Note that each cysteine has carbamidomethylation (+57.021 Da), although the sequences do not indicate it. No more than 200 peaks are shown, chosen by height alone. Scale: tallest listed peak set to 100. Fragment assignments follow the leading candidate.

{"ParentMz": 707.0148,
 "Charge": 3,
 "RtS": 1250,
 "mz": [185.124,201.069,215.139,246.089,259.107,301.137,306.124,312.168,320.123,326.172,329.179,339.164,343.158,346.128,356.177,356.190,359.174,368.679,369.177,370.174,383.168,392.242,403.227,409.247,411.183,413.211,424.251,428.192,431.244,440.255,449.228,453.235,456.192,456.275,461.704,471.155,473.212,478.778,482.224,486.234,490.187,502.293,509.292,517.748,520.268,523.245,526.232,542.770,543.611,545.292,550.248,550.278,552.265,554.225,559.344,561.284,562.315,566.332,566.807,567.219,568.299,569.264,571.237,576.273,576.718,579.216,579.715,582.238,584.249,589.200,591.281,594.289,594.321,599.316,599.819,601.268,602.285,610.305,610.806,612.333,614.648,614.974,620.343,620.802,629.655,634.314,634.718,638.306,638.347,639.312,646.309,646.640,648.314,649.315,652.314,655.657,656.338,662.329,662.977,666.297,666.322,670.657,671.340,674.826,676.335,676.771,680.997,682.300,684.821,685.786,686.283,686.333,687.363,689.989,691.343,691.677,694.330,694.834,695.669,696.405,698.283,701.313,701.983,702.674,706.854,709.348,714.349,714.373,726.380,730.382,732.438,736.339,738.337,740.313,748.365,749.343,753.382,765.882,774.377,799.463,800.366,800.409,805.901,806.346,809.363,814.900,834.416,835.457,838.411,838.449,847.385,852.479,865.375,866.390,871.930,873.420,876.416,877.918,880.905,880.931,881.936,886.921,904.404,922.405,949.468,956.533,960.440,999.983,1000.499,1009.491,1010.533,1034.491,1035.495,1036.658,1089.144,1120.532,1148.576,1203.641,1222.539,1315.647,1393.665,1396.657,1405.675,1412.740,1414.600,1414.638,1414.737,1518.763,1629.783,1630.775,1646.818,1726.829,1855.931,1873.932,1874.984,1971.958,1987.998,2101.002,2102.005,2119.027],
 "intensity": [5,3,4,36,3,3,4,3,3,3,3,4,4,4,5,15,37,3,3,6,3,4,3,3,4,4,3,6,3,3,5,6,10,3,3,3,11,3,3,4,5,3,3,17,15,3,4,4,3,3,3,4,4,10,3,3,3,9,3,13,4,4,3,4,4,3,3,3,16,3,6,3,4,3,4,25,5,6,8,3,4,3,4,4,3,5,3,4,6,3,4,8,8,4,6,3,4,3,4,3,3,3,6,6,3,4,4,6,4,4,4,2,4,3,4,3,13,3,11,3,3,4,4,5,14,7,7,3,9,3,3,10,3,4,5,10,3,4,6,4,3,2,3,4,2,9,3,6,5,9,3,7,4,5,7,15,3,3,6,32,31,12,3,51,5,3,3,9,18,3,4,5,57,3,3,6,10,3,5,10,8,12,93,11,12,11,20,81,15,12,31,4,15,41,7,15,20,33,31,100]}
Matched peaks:
449.23 y3 +HHR
520.27 y4 +A
736.34 y6 +SE
368.68 y6++
865.38 y7 +E
922.41 y8 +G
461.70 y8++
1035.50 y9 +L
1148.58 y10 +I
610.31 y11++ +A
674.83 y12++ +E
1405.68 y13 +G
1518.76 y14 +L
1646.82 y15 +Q
880.93 y16++ +N
1873.93 y17 +I
1988.00 y18 +N
246.09 b2 +MN
359.17 b3 +I
473.21 b4 +N
601.27 b5 +Q
714.35 b6 +L
847.39 y7-H2O
904.40 y8-H2O
666.32 y12-NH3++
694.33 y13-H2O++
1629.78 y15-NH3
814.90 y15-H2O++
871.93 y16-H2O++
1855.93 y17-H2O
456.19 b4-NH3
584.25 b5-NH3
2119.03 p
356.19 int INQ
413.21 int NQLG
369.18 y6++ 13C
610.81 y11++ 13C
694.83 y13-H2O++ 13C
1630.78 y15-NH3 13C
Best match: MNINQLGEAILGESEAHHR
ID confidence: 0.99
Elemental formula: C88H143N29O30S
Error: -2.4 ppm
Cleavages seen: 15 of 18
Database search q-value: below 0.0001
Protein: L-glutamate gamma-semialdehyde dehydrogenase (Amuc_2066, B2UPA5)
Precursor neutral mass: 2118.023 Da
Stretches of unproven order: S14-E15, H17-R19

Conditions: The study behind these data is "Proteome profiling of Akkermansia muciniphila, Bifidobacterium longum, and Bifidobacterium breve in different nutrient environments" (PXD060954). The material is from Akkermansia muciniphila ATCC BAA-835. Sample details: strain: ATCC BAA-835; treatment: monoculture; medium: BHI base medium; material: cell pellet; time: 24 h. Enzyme used for proteolysis: trypsin. Instrument for these spectra: timsTOF Pro.